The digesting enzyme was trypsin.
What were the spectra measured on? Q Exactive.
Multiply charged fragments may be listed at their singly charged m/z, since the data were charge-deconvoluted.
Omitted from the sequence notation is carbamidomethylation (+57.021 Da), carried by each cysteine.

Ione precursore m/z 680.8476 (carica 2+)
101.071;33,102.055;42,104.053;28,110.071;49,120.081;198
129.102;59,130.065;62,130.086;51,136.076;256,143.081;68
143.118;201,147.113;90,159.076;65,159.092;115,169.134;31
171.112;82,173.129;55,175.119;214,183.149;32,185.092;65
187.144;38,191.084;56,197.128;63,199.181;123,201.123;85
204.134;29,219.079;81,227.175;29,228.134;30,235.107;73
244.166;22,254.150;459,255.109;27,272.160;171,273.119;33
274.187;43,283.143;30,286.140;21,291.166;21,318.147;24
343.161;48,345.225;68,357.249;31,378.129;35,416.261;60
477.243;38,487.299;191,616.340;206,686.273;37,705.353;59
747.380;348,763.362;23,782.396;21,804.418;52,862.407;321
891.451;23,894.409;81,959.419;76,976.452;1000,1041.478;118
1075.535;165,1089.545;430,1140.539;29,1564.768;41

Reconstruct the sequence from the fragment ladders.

Precursor at m/z 680.8476 and 2+, hence neutral mass 1359.681 Da.

The y ions, taken from the C-terminus, build up from water plus a proton (19.018):
y1 175.119: +156.101 = R
y2 274.187: +99.068 = V
y3 345.225: +71.038 = A
y4 416.261: +71.036 = A
y5 487.299: +71.038 = A
y6 616.340: +129.041 = E
y7 747.380: +131.040 = M
y8 862.407: +115.027 = D
y9 976.452: +114.045 = N
Intact peptide (MH+) less the final y ion: 384.24 = a gap, left open

The b series is read from the N-terminus and starts from a proton (1.007):
b2 159.076: +158.069 = possibly A + S, or G + T
b3 272.160: +113.084 = L/I

Joining the ladders at b 272.160 and y 976.452: 113.08 = L/I

Partial sequence: [gap 158.069]LLNDMEAAAVR. Leu and Ile weigh the same, so both are written L.

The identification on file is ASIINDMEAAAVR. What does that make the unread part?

AS accounts for the 158.069 gap (calc. 158.069).
The whole peptide comes to 1359.682 Da, against 1359.681 measured.

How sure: high
Peak annotations:
- 976.452: y(9)
- 254.150: b(3)-H2O
- 747.380: y(7)
- 862.407: y(8)
- 175.119: y(1)
- 616.340: y(6)
- 143.118: internal-AV-CO
- 487.299: y(5)
- 272.160: b(3)
- 199.181: internal-II-CO
- 201.123: internal-SI
- 171.112: internal-AV
- 959.419: y(9)-NH3
- 143.081: internal-AA
- 345.225: y(3)
- 159.076: b(2)
- 416.261: y(4)
- 173.129: internal-SI-CO
- 343.161: internal-IND
- 274.187: y(2)
- 102.055: imm E
- 228.134: internal-IN
- 227.175: internal-II
- 104.053: imm M
- 244.166: a(3)